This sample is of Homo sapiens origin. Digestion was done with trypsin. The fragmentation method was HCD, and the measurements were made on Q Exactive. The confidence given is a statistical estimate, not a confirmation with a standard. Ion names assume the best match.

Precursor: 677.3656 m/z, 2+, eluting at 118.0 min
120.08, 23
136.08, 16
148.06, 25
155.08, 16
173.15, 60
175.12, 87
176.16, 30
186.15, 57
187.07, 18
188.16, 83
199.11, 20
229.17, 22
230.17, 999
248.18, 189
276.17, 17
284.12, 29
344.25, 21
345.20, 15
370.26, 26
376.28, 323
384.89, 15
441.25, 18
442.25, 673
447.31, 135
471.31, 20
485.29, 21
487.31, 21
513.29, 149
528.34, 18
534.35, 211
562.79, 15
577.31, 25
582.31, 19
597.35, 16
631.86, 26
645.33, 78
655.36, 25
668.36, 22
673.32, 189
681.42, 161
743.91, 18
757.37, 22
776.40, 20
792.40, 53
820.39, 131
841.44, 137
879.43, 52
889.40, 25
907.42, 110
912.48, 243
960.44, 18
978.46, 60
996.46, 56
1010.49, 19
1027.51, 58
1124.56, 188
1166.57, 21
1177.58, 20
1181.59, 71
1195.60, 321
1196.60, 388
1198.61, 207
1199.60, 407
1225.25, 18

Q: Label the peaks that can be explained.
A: 230.17 [tag ion], 442.25 [b2], 376.28 [y1], 912.48 [y6], 534.35 [y3], 673.32 [b4], 681.42 [y4], 513.29 [b3], 841.44 [y5], 447.31 [y2], 820.39 [b5], 907.42 [b6], 645.33 [a4], 978.46 [b7], 1027.51 [y7], 792.40 [a5], 889.40 [b6-H2O], 120.08 [immonium F], 668.36 [p-H2O++], 485.29 [a3], 1010.49 [y7-NH3], 187.07 [int DA], 960.44 [b7-H2O]

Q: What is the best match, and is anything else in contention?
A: {"(tmt)-PDAC(cam)FSAK(tmt)": 0.99}